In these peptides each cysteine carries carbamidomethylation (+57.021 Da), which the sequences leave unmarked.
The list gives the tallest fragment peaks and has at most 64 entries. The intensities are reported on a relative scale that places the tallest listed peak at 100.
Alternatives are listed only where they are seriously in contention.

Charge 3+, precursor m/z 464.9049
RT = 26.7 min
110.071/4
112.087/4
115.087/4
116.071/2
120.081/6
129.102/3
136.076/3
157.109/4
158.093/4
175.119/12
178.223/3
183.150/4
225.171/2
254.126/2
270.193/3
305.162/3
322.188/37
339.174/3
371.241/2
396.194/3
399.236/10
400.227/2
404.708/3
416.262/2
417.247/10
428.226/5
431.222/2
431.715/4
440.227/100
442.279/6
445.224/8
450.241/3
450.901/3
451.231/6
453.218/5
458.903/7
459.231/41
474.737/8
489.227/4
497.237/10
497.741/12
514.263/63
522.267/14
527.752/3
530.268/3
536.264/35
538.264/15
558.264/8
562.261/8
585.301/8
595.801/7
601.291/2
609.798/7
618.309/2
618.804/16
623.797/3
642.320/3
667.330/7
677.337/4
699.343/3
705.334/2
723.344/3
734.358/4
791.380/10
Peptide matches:
- RLEDAGGRSEFR	secure
Chemical formula: C57H93N21O20
Calculated monoisotopic mass: 1391.6906 Da
Matched intensity: 79%
Precursor neutral mass: 1391.693 Da
Residues whose order the peaks leave open: none
Annotation:
110.071/4 (none)
112.087/4 (imm(R-17))
115.087/4 (none)
116.071/2 (none)
120.081/6 (imm(F))
129.102/3 (none)
136.076/3 (none)
157.109/4 (y1-18)
158.093/4 (y1-17)
175.119/12 (y1)
178.223/3 (none)
183.150/4 (none)
225.171/2 (none)
254.126/2 (none)
270.193/3 (b2)
305.162/3 (y2-17)
322.188/37 (y2)
339.174/3 (y5-17^2)
371.241/2 (a3)
396.194/3 (y7-17^2)
399.236/10 (b3)
400.227/2 (none)
404.708/3 (y7^2)
416.262/2 (none)
417.247/10 (none)
428.226/5 (b8^2)
431.222/2 (y8-18^2)
431.715/4 (y8-17^2)
440.227/100 (y8^2)
442.279/6 (none)
445.224/8 (none)
450.241/3 (none)
450.901/3 (none)
451.231/6 (y3)
453.218/5 (none)
458.903/7 (p-18^3)
459.231/41 (p-17^3)
474.737/8 (none)
489.227/4 (y9-17^2)
497.237/10 (b4-17)
497.741/12 (y9^2)
514.263/63 (b4)
522.267/14 (none)
527.752/3 (b10-17^2)
530.268/3 (none)
536.264/35 (b10^2)
538.264/15 (y4)
558.264/8 (none)
562.261/8 (y10^2)
585.301/8 (b5)
595.801/7 (none)
601.291/2 (b11-17^2)
609.798/7 (b11^2)
618.309/2 (none)
618.804/16 (y11^2)
623.797/3 (none)
642.320/3 (b6)
667.330/7 (none)
677.337/4 (y5-17)
699.343/3 (b7)
705.334/2 (none)
723.344/3 (none)
734.358/4 (y6-17)
791.380/10 (y7-17)

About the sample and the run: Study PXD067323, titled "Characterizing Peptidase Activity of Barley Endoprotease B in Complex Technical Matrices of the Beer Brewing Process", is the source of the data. Species listed for the study: Hordeum vulgare subsp. vulgare and Komagataella phaffii. Digestion enzyme: none used. MS2 spectra: HCD, acquired on Orbitrap Fusion Lumos.